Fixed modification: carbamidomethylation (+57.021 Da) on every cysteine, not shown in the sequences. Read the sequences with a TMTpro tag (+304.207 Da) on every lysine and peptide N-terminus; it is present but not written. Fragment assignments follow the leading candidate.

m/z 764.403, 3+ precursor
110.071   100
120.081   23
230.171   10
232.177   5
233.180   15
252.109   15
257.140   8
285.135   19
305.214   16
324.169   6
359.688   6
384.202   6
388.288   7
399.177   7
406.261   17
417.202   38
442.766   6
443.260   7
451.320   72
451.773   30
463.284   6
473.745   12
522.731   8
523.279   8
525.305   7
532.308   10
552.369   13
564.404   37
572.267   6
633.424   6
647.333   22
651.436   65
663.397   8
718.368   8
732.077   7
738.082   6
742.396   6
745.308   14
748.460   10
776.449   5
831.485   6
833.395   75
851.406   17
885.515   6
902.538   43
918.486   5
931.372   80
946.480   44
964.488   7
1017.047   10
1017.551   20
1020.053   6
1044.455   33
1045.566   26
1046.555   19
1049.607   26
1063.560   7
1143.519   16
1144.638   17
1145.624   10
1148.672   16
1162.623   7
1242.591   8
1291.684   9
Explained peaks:
| m/z | ion |
|---|---|
| 451.320 | y1 +K |
| 564.404 | y2 +L |
| 651.436 | y3 +S |
| 902.538 | y5 +HN |
| 451.773 | y5^2+ |
| 1049.607 | y6 +F |
| 525.305 | y6^2+ |
| 1148.672 | y7 +V |
| 406.261 | b1 +T |
| 463.284 | b2 +G |
| 745.308 | b4 +S(+79.97)D |
| 931.372 | b6 +AD |
| 1044.455 | b7 +L |
| 1143.519 | b8 +V |
| 1242.591 | b9 +V |
| 633.424 | y3-H2O |
| 885.515 | y5-NH3 |
| 442.766 | y5-H2O^2+ |
| 443.260 | y5-NH3^2+ |
| 532.308 | b3-H3PO4 |
| 647.333 | b4-H3PO4 |
| 718.368 | b5-H3PO4 |
| 833.395 | b6-H3PO4 |
| 946.480 | b7-H3PO4 |
| 1291.684 | b10-H3PO4 |
| 252.109 | int HN |
| 257.140 | int FH-CO |
| 285.135 | int FH |
| 384.202 | int VFH |
| 399.177 | int FHN |
| 110.071 | imm H |
| 120.081 | imm F |
| 305.214 | intact tag |
Ranking: {"TGS(+79.97)DADLVVFHNSLK": "very high"}
Monoisotopic mass: 2290.1856 Da; Matched intensity: 72%; Backbone bonds with an ion: 11 of 14; Source protein: 2'-5'-oligoadenylate synthase 2 (OAS2, P29728); Protein positions: 405-419; Species: Homo sapiens; Neutral mass: 2290.187 Da; Order taken from the database: S3-D4, A5-D6, H11-N12

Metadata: The material is from Homo sapiens. Sample details: strain: HEC-50B; material: cells; time: 12 days culture; extract: phosphopeptides (Fe-NTA enrichment); mixed conditions: wild type and MAPK14 knockout, 2D monolayer and 3D spheroid; fraction: 4. Proteins were proteolysed with trypsin. The mass spectrometer used was Orbitrap Exploris 480, with HCD as the fragmentation method.